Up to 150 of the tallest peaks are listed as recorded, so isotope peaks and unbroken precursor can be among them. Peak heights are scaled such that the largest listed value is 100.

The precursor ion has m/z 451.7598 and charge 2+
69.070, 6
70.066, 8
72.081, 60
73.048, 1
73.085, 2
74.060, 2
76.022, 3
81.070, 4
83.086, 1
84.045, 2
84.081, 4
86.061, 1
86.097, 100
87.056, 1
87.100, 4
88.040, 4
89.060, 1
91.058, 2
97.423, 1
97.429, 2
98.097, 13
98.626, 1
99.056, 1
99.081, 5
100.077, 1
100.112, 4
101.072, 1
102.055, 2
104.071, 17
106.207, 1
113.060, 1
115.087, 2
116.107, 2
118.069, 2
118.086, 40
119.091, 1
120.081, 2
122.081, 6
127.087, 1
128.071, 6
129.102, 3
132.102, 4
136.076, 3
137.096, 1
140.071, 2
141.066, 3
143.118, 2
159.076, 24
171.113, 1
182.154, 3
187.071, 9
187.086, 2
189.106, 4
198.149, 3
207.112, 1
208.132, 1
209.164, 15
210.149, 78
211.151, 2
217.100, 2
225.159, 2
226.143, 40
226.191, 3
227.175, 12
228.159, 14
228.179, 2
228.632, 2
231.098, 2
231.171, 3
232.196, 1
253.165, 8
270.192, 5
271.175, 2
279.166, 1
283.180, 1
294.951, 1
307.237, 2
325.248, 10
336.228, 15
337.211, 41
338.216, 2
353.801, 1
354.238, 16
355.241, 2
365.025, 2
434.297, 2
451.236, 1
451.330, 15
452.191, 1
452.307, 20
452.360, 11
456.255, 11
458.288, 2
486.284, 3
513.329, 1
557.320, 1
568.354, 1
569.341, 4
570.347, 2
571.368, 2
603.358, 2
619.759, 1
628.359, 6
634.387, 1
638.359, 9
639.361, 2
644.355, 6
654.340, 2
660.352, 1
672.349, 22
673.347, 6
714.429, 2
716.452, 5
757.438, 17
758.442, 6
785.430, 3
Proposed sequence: DALRICIV - 0.98
Molecular formula: C39H71N11O11S
Calculated mass: 901.5055 Da
Precursor error: -0.5 ppm
Share of listed intensity explained: 40%
Taxon: Homo sapiens
Neutral mass: 901.505 Da
Stretches of unproven order: D1-A2
Identified fragments: imm(V) 72.081; imm(V) iso1 73.085; imm(L/I) 86.097; imm(L/I) iso1 87.100; a1+ 88.040; y1-H2O+ 100.077; y1+ 118.086; y1+ iso1 119.091; a2+ 159.076; b2+ 187.071; b4++ 228.632; y2+ 231.171; b4+ 456.255; int LRIC 486.284; b5+ 569.341; b5+ iso1 570.347; y5+ 603.358; a6+ 644.355; b6-H2O+ 654.340; b6+ 672.349; b6+ iso1 673.347; y6+ 716.452; a7+ 757.438; a7+ iso1 758.442; b7+ 785.430

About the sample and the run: Organism(s): Homo sapiens. Sample details: material: kidney tumour tissue; clinical group: renal cell carcinoma; extract: HLA class I immunopeptides (W6/32 immunoprecipitation); fraction: 4. The peptides went into the measurement without being digested by a protease. Acquired on Q Exactive HF.